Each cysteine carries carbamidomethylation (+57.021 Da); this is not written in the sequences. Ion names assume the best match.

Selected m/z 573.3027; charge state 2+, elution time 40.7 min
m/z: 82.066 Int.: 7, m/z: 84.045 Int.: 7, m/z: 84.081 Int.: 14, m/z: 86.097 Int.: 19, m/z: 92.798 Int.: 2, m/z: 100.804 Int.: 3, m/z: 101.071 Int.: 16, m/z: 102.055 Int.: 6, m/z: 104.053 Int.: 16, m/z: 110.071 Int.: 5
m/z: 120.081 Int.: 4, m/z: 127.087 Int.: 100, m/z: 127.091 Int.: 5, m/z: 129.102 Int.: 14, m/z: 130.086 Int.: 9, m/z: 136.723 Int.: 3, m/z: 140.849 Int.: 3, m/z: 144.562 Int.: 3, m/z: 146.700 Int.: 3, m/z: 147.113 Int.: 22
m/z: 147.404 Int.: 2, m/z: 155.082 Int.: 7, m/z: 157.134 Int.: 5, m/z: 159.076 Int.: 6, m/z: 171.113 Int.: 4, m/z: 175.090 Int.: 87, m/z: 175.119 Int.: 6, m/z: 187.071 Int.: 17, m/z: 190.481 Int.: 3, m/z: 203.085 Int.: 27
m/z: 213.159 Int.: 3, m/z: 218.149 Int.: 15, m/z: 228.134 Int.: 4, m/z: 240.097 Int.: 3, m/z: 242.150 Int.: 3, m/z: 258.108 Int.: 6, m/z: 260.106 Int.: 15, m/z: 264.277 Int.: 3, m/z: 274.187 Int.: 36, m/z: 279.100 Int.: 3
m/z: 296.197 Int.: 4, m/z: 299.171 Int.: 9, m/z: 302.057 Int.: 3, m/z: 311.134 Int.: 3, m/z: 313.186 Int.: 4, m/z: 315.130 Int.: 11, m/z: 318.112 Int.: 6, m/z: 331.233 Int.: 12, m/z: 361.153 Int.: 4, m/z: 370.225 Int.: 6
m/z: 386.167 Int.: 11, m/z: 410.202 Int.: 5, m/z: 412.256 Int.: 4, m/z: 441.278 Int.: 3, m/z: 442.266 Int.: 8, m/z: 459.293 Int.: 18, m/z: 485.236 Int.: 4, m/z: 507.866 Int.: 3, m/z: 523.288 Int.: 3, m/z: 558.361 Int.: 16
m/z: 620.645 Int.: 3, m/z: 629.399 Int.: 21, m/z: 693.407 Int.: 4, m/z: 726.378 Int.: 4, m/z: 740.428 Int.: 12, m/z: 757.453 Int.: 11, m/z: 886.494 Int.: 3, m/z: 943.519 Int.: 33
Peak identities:
mz,ion
175.090,a2
943.519,y9
203.085,b2
147.113,y1
629.399,y6
86.097,immonium L/I
459.293,y4
187.071,int. GE
104.053,immonium M
101.071,immonium Q
558.361,y5
260.106,b3
218.149,y2
129.102,y1-H2O
84.081,immonium K-NH3
331.233,y3
740.428,y7-NH3
386.167,int. GEQA
757.453,y7
315.130,int. GEQ
299.171,int. QAV
130.086,y1-NH3
442.266,y4-NH3
84.045,immonium E-H2O
102.055,immonium E
318.112,int. MGE
159.076,int. GE-CO
258.108,int. EQ
412.256,int. AVQL
228.134,int. VQ
171.113,int. AV
313.186,int. QLA
886.494,y8
441.278,y4-H2O
240.097,int. EQ-H2O
242.150,int. QL
Peptide: AMGEQAVQLAK (almost certain, 99%)
Modifications: none
Calculated monoisotopic mass: 1144.5910 Da
Precursor mass error: -0.2 ppm
Intensity explained: 66%
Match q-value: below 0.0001
From protein: Propionyl-CoA carboxylase alpha chain, mitochondrial (pcca, A0A8C4IAB3)
Observed mass: 1144.591 Da
Residues whose order the peaks leave open: A1-M2

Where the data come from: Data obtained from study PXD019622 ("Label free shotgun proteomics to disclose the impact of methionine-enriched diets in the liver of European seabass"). The sample derives from Dicentrarchus labrax. Protein digestion was performed with trypsin. MS/MS acquired on Q Exactive.